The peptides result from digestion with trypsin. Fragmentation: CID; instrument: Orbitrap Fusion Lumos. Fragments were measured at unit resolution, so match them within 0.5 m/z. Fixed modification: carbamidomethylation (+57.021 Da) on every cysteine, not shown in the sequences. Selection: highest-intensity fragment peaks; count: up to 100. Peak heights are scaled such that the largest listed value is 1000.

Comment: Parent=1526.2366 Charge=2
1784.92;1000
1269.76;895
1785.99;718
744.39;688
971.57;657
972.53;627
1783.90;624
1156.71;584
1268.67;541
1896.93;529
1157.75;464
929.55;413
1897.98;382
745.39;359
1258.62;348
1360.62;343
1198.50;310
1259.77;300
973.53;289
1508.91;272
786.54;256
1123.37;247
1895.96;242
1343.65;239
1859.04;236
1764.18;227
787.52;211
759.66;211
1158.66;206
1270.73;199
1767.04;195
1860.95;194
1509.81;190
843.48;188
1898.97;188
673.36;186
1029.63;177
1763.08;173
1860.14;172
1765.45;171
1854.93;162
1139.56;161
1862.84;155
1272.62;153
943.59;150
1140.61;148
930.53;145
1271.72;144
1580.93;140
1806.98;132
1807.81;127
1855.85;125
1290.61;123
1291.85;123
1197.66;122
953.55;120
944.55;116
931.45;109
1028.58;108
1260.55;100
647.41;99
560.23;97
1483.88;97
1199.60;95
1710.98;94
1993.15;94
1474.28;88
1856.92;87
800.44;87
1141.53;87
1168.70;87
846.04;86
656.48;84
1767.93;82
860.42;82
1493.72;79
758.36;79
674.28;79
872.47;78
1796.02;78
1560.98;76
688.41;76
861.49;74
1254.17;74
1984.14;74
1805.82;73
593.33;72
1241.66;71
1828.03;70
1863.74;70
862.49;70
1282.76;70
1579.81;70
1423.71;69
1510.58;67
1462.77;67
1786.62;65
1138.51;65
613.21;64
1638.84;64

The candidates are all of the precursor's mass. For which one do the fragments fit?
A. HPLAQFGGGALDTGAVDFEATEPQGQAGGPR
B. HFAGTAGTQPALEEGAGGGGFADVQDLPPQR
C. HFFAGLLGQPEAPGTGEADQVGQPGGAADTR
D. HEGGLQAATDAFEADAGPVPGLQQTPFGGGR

C, sequence HFFAGLLGQPEAPGTGEADQVGQPGGAADTR.

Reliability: confident, 99%
Fragment assignments:
647.41 → y7
744.39 → y8
872.47 → y9
929.55 → y10
1028.58 → y11
1156.71 → y12
1783.90 → y19
1854.93 → y20
1984.14 → y21
560.23 → b5
673.36 → b6
786.54 → b7
843.48 → b8
971.57 → b9
1197.66 → b11
1268.67 → b12
1580.93 → b16
1895.96 → b19
1138.51 → y12-18
1139.56 → y12-17
953.55 → b9-18
758.36 → a7
943.59 → a9
674.28 → b6 isotope
745.39 → y8 isotope
930.53 → y10 isotope
1157.75 → y12 isotope
1855.85 → y20 isotope